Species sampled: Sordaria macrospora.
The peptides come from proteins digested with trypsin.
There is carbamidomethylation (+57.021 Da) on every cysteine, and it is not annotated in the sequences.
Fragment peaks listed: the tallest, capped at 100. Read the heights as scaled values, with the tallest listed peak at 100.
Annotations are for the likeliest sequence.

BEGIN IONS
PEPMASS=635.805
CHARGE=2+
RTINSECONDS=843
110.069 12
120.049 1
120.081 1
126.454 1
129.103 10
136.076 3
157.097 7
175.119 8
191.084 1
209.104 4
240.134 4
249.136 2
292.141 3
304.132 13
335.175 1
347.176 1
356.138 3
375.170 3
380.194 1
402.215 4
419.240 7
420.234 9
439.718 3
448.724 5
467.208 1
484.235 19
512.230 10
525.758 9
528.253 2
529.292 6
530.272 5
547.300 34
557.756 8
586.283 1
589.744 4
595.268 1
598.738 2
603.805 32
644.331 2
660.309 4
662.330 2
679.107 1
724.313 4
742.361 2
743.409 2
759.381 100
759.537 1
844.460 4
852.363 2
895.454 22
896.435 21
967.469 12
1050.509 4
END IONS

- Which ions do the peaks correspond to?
  759.381 y6; 547.300 y4; 603.805 precursor-CH4SO 2+; 896.435 y7; 484.235 y8 2+; 304.132 b3; 967.469 y8; 110.069 H immonium; 512.230 b5; 129.103 a2; 525.758 y9-CH4SO 2+; 557.756 y9 2+; 175.119 y1; 419.240 y3; 157.097 b2; 529.292 y4-H2O; 448.724 y7 2+; 530.272 y4-NH3; 240.134 b3-CH4SO; 660.309 b7-CH4SO; 1050.509 y9-CH4SO; 209.104 internal AH; 724.313 b7; 402.215 y3-NH3; 375.170 b4; 439.718 y7-H2O 2+; 356.138 internal M[+15.9949]AH; 852.363 b8; 662.330 y5; 742.361 y6-NH3; 347.176 a4; 120.081 F immonium; 380.194 y6 2+

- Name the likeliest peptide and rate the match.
  GVM[+15.9949]AHPDQPFR - very strong, 99%